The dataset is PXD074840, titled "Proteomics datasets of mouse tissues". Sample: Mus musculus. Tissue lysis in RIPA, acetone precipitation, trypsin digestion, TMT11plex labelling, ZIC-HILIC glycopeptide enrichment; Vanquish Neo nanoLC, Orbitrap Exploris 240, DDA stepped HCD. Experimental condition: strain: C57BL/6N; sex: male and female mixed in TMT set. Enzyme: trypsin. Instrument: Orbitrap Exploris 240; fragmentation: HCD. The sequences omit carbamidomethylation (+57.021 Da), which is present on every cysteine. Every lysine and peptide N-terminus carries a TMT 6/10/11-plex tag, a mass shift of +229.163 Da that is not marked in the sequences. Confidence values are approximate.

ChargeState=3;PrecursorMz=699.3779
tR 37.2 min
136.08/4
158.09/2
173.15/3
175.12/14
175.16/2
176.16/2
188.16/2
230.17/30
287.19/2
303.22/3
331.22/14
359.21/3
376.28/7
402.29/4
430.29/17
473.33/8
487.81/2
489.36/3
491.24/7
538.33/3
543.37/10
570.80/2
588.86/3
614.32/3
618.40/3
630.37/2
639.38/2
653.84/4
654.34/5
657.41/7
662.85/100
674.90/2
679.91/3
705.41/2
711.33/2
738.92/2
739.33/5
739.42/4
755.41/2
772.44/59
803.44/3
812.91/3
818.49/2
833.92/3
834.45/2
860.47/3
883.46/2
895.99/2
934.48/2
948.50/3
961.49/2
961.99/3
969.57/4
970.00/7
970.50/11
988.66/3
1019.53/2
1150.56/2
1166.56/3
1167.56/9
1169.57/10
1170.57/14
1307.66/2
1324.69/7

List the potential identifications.
  TVINDPSYKENAMR - 0.99

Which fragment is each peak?
136.08 immonium Y
158.09 y1-NH3
175.12 y1
230.17 tag ion
303.22 a1
331.22 b1
402.29 a2
430.29 b2
491.24 y4
543.37 b3
570.80 y7 2+
614.32 y8 2+
653.84 y9-H2O 2+
654.34 y9-NH3 2+
657.41 b4
662.85 y9 2+
705.41 int(PSYK)
738.92 b9 2+
739.42 b9 2+ iso1
755.41 b5-NH3
772.44 b5
803.44 b10 2+
833.92 y12 2+
834.45 int(PSYKE)
860.47 b11 2+
883.46 y13 2+
895.99 b12 2+
948.50 int(PSYKEN)
1307.66 y9-NH3
1324.69 y9

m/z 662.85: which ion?
What appears at m/z 662.85 is y9 2+, namely the last 9 residues (PSYKENAMR), charge 2+.

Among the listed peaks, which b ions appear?
b1, b2, b3, b4, b5, b9, b10, b11 and b12.

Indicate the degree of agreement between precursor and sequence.
Theoretical m/z = 699.3785, thus error = -0.9 ppm.